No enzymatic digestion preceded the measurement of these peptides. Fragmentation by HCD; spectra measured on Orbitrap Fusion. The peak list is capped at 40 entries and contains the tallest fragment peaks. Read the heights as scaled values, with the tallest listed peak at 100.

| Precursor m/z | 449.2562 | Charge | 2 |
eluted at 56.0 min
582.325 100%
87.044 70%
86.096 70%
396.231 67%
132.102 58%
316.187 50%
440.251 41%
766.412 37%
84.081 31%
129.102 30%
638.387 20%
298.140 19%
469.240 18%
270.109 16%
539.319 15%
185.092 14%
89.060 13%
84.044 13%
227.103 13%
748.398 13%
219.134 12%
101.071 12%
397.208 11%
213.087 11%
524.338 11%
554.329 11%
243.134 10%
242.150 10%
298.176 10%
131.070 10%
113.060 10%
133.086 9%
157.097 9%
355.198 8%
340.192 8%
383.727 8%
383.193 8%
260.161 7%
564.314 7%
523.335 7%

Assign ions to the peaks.
132.102,y1 +L
219.134,y2 +S
316.187,y3 +P
469.240,b5
582.325,b6 +L
340.192,b7^2 +P
766.412,b8 +S
298.176,y3-18
564.314,b6-18
748.398,b8-18
554.329,a6
440.251,precursor-18^2
157.097,int. PS-28
185.092,int. PS
213.087,int. PD
270.109,int. GPD
383.193,int. GPDL
84.081,imm(K-17)
86.096,imm(L/I)

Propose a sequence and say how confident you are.
KAGPDLPSL (confidence 99%)

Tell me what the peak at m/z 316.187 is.
The ion observed at m/z 316.187 is y3. It represents the last 3 residues (PSL), charge 1+.